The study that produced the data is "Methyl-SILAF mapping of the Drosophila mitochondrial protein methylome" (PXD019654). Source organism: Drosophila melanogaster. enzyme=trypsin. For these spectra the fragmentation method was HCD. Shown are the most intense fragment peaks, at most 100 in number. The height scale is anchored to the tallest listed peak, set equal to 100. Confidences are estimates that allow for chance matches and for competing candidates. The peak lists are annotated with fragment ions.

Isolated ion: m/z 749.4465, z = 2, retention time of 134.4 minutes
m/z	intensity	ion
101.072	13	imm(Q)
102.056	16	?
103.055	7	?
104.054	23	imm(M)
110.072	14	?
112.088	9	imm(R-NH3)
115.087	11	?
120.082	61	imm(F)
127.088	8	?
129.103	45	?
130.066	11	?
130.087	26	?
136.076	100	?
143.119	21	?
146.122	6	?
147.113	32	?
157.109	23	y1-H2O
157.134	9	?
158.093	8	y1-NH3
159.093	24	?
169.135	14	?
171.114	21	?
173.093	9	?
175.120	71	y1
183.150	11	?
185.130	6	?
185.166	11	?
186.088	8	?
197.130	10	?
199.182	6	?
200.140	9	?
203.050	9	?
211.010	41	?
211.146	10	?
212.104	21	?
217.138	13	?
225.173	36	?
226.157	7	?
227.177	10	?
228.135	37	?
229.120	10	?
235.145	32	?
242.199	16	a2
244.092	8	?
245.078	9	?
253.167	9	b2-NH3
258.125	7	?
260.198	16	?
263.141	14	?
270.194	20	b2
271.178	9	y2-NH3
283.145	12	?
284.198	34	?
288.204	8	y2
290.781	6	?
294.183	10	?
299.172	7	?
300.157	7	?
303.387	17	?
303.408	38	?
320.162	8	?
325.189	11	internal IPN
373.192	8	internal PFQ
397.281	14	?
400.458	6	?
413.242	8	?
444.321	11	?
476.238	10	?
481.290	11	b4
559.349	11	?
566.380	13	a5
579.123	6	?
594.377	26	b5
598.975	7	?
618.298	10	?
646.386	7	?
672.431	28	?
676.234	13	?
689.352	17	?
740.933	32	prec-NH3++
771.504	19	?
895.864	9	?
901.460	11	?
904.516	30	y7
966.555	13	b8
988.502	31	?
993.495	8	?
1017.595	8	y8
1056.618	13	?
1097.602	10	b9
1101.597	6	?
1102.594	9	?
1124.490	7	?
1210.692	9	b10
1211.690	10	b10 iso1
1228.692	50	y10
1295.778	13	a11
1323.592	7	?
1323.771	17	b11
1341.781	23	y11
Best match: RIPNIPFQMLLR
Probability: 0.99
Mods: none; Calculated mass: 1496.8650 Da; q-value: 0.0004; Measured neutral mass: 1496.878 Da; Order not fixed by the main ion series: P3-N4, P6-Q8